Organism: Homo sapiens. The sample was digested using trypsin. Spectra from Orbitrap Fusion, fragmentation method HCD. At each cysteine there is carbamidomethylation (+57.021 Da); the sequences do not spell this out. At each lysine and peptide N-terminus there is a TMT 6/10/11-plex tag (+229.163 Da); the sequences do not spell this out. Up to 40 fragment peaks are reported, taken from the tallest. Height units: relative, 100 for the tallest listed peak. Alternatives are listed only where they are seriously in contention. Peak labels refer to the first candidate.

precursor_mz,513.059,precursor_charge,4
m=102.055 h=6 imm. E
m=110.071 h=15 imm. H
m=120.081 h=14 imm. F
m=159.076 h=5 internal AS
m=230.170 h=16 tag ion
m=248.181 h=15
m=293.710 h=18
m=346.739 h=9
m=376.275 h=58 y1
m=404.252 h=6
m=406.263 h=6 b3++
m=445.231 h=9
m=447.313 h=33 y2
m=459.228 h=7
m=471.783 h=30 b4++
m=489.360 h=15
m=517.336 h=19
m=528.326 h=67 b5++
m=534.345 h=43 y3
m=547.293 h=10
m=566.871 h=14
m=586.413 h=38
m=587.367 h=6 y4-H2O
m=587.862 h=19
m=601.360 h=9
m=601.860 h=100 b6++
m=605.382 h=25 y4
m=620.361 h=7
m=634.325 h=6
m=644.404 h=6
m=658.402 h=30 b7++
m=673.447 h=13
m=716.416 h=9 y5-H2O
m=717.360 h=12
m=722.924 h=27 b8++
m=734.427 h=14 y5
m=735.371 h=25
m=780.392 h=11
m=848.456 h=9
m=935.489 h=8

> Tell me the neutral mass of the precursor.
Neutral mass: 2048.207 Da; formula: (m/z − 1.00728) × 4.

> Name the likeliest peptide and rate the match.
KHSMLFIEASAK [near certain]

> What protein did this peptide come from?
Ras-related protein Rab-18 (RAB18, Q9NP72), residues 142 to 153.

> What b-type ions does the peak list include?
b3, b4, b5, b6, b7 and b8.

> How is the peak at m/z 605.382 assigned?
m/z 605.382 = y4; the last 4 residues (ASAK), charge 1+.

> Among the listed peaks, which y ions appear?
y1, y2, y3, y4 and y5.